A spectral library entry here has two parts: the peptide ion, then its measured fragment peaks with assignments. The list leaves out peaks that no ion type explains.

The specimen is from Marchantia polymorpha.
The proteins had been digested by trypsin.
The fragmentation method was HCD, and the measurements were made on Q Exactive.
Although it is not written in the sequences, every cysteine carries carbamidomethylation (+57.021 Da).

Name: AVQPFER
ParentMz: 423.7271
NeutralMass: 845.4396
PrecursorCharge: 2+
peak	mass/charge	rel. int.	Annotation
1	101.072	59.3	immonium Q
2	102.056	2.9	immonium E
3	112.088	2.4	immonium R-NH3
4	120.081	26.2	immonium F
5	143.118	88.1	a2
6	158.093	2.4	y1-NH3
7	171.113	35.2	b2
8	175.119	35.8	y1
9	217.135	3.9	internal-PF-CO
10	226.120	3.5	internal-QP
11	228.136	3.8	internal-VQ
12	245.130	3.9	internal-PF
13	274.646	4.0	y4(2+)
14	277.119	4.7	internal-FE
15	286.153	2.7	y2-H2O
16	287.136	3.2	y2-NH3
17	299.172	5.6	b3
18	304.163	12.8	y2
19	329.670	46.1	y5-H2O(2+)
20	451.231	12.2	y3
21	531.258	6.0	y4-NH3
22	548.285	100.0	y4
23	658.334	10.1	y5-H2O
24	659.319	20.4	y5-NH3
25	676.343	25.4	y5
Conf.: secure

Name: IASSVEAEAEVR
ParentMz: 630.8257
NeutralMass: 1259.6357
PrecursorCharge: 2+
peak	mass/charge	rel. int.	Annotation
1	102.056	15.8	immonium E
2	157.134	59.7	a2
3	175.119	43.8	y1
4	185.129	75.4	b2
5	272.162	19.1	b3
6	274.190	20.7	y2
7	474.268	24.1	y4
8	603.310	14.1	y5
9	674.350	51.4	y6
10	803.392	100.0	y7
11	902.456	16.5	y8
12	1076.525	67.5	y10
13	1147.556	15.1	y11
Conf.: secure

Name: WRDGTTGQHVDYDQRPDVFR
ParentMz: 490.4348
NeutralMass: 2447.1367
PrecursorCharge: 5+
peak	mass/charge	rel. int.	Annotation
1	110.072	44.3	immonium H
2	120.081	11.9	immonium F
3	136.076	18.4	immonium Y
4	159.092	19.2	immonium W
5	163.585	9.4	b2-NH3(2+)
6	175.120	13.5	y1
7	258.125	15.6	b4(2+)
8	323.148	6.9	internal-GQH
9	359.175	10.4	b6(2+)
10	421.257	12.4	y3
11	459.253	100.0	y7(2+)
12	515.236	9.1	b4
13	516.251	13.8	y12(3+)
14	577.946	12.7	y14(3+)
15	578.281	15.9	y14(3+) iso1
16	598.296	23.3	y9(2+)
17	611.628	9.4	y15(3+)
18	611.965	20.3	y15(3+) iso1
19	655.812	47.8	y10(2+)
20	705.346	18.6	y11(2+)
21	773.877	9.8	y12(2+)
Conf.: secure